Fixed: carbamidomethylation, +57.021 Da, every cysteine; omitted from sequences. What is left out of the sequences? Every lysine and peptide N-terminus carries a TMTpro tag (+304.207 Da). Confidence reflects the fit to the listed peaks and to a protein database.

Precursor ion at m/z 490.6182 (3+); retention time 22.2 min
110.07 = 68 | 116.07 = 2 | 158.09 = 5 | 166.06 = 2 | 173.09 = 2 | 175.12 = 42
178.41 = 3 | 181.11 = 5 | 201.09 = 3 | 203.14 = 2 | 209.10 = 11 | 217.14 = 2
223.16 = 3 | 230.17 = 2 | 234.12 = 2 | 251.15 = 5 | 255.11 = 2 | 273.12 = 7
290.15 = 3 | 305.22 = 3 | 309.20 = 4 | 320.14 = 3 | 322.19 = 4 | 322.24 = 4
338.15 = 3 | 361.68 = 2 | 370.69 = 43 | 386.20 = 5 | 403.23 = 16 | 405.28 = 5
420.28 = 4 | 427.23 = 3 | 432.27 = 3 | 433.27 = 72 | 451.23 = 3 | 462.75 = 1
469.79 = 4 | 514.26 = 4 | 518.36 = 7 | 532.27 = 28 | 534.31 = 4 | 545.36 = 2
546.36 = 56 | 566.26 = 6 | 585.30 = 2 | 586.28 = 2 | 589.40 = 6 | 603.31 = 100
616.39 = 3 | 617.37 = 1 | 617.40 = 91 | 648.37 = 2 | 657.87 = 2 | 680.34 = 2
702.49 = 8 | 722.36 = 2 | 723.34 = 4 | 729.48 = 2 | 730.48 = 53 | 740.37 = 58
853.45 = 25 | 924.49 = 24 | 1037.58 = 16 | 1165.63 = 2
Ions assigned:
175.12: y1 +R
290.15: y2 +D
403.23: y3 +L
532.27: y4 +E
603.31: y5 +A
740.37: y6 +H
370.69: y6 2+
853.45: y7 +L
427.23: y7 2+
924.49: y8 +A
462.75: y8 2+
1037.58: y9 +I
433.27: b1 +Q
546.36: b2 +I
617.40: b3 +A
730.48: b4 +L
469.79: b6 2+ +HA
534.31: b7 2+ +E
648.37: b9 2+ +LD
158.09: y1-NH3
273.12: y2-NH3
386.20: y3-NH3
514.26: y4-H2O
585.30: y5-H2O
586.28: y5-NH3
722.36: y6-H2O
723.34: y6-NH3
361.68: y6-H2O 2+
405.28: a1
518.36: a2
589.40: a3
702.49: a4
173.09: int(AE-CO)
181.11: int(HA-CO)
201.09: int(AE)
209.10: int(HA)
223.16: int(LH-CO)
251.15: int(LH)
320.14: int(HAE-H2O)
322.19: int(ALH)
338.15: int(HAE)
451.23: int(LHAE)
110.07: Imm-H
305.22: intact tag
Sequences that fit:
* QIALHAELDR (prob. 0.99)
Modified residues: only the fixed ones | Calculated monoisotopic mass: 1468.8323 Da | Share of listed intensity explained: 94% | Cleavages seen: 9 of 9 | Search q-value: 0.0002 | Order taken from the database: none

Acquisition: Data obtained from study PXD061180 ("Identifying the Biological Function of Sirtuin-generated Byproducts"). Organism of origin: Homo sapiens. Conditions of this sample: strain: HCT116; material: cell lysate; extract: soluble fraction after 48-58 °C heat gradient; multiplexed treatments: water control, O-acetyl-ADP-ribose, ADP-ribose, nicotinamide, NAD, AMP (1 mM each). Proteins were subjected to digestion with trypsin. How were the spectra acquired? On Orbitrap Fusion Lumos, using HCD.